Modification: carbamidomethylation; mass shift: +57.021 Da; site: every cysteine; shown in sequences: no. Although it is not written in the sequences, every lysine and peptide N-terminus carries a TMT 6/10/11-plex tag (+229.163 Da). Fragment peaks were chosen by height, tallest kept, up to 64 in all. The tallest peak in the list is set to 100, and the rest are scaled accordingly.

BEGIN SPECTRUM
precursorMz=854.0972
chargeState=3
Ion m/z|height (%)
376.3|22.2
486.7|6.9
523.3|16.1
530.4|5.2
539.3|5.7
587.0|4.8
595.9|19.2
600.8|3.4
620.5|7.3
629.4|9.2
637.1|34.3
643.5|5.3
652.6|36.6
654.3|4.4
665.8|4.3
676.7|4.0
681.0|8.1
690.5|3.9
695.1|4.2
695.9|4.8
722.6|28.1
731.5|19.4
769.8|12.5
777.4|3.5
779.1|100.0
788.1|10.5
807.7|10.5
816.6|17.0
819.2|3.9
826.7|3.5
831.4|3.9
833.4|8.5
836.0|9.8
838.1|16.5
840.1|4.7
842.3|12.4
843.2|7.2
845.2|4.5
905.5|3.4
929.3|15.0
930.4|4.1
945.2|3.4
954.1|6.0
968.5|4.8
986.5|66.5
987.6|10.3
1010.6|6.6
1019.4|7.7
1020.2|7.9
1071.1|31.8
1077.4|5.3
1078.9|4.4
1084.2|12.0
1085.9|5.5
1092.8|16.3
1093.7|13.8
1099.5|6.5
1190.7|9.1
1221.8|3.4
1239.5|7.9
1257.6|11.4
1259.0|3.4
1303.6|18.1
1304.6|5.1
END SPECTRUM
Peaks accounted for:
m/z 376.3: y1 +K
m/z 523.3: y2 +F
m/z 654.3: y3 +M
m/z 929.3: y5 +CD
m/z 986.5: y6 +G
m/z 1099.5: y7 +L
m/z 600.8: y8++ +T
m/z 1257.6: y9 +G
m/z 629.4: y9++
m/z 777.4: b6
m/z 905.5: b8 +GA
m/z 1077.4: b10 +GD
m/z 539.3: b10++
m/z 595.9: b11++ +L
m/z 1303.6: b12 +I
m/z 652.6: b12++
m/z 681.0: b13++ +G
m/z 731.5: b14++ +T
m/z 788.1: b15++ +L
m/z 816.6: b16++ +G
m/z 954.1: b18++ +CD
m/z 1019.4: b19++ +M
m/z 1092.8: b20++ +F
m/z 968.5: y6-H2O
m/z 1239.5: y9-H2O
m/z 722.6: b14-H2O++
m/z 779.1: b15-H2O++
m/z 807.7: b16-H2O++
m/z 1010.6: b19-H2O++
m/z 1084.2: b20-H2O++
m/z 930.4: y5 isotope
m/z 987.6: y6 isotope
m/z 1304.6: b12 isotope
Rank 1: ASTSNSGAGDLIGTLGCDMFK
Assignment confidence: 99%
Competing matches: none found
Mods: only the fixed ones
Calculated mass: 2559.2715 Da
Protein's organism: Saccharomyces cerevisiae
Precursor neutral mass: 2559.270 Da
Residues whose order the peaks leave open: A1-S6, G7-A8, G9-D10, C17-D18

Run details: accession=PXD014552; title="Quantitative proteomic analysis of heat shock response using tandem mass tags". This sample is of Saccharomyces cerevisiae origin. Conditions of this sample: run type: fraction series; method: TMT 2-plex, multinotch SPS-MS3, Orbitrap Fusion; fraction: super-fraction 6. Fragment m/z values are accurate only to about 0.5.